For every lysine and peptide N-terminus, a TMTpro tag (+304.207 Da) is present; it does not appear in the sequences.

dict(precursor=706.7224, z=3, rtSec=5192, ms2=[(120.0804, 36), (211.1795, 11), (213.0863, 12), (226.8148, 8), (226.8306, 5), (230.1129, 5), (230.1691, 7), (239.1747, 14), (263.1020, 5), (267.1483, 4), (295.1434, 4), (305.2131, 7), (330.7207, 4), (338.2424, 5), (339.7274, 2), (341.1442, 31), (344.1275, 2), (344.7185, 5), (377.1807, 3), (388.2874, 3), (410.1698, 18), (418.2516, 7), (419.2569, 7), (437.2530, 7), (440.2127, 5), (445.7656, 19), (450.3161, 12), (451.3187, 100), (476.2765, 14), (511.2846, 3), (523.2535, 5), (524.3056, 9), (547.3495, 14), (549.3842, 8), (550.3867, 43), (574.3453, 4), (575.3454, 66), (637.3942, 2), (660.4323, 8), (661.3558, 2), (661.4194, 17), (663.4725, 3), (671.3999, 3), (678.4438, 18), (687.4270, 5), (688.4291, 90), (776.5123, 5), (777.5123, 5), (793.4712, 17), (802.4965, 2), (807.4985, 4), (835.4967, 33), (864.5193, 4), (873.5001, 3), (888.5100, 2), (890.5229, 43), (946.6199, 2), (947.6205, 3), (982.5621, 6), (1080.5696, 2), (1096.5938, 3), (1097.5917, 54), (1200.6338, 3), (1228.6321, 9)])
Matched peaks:
| m/z | ion |
|---|---|
| 451.3187 | y1 |
| 550.3867 | y2 |
| 678.4438 | y3 |
| 339.7274 | y3^2 |
| 793.4712 | y4 |
| 890.5229 | y5 |
| 445.7656 | y5^2 |
| 511.2846 | y6^2 |
| 419.2569 | b1 |
| 476.2765 | b2 |
| 575.3454 | b3 |
| 688.4291 | b4 |
| 835.4967 | b5 |
| 982.5621 | b6 |
| 1097.5917 | b7 |
| 1228.6321 | b8 |
| 660.4323 | y3-H2O |
| 661.4194 | y3-NH3 |
| 873.5001 | y5-NH3 |
| 437.2530 | y5-NH3^2 |
| 671.3999 | b4-NH3 |
| 1080.5696 | b7-NH3 |
| 547.3495 | a3 |
| 807.4985 | a5 |
| 1200.6338 | a8 |
| 213.0863 | int(PD) |
| 263.1020 | int(FD) |
| 267.1483 | int(FF-CO) |
| 295.1434 | int(FF) |
| 341.1442 | int(PDQ) |
| 344.1275 | int(DMP) |
| 410.1698 | int(FFD) |
| 440.2127 | int(PDQV) |
| 523.2535 | int(LFFD) |
| 120.0804 | imm F |
| 305.2131 | intact tag |
Best hit: NGVLFFDMPDQVK (confidence 99%)
Mods: only the fixed ones; Chemical formula: C85[13C]14H154N18[15N]4O26S; Mass error: -1.1 ppm; Explained intensity: 83%; Cleavages seen: 12 of 12; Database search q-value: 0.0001; Order not shown by the fragments: none

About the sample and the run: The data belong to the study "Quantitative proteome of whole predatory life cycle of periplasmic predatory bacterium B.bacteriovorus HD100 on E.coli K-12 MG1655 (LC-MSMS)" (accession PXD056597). The sample analysed here came from Bdellovibrio bacteriovorus HD100. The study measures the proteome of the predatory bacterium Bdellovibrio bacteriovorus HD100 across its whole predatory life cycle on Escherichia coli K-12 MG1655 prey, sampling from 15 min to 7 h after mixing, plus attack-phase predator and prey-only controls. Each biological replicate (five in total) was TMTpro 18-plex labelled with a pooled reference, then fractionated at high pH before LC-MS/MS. Recorded for this sample: strain: HD100 and K-12 MG1655; material: cell pellet; genotype: wild type; medium: Ca/HEPES buffer. Proteolysis was carried out with trypsin. The instrument in this experiment was Orbitrap Fusion Lumos.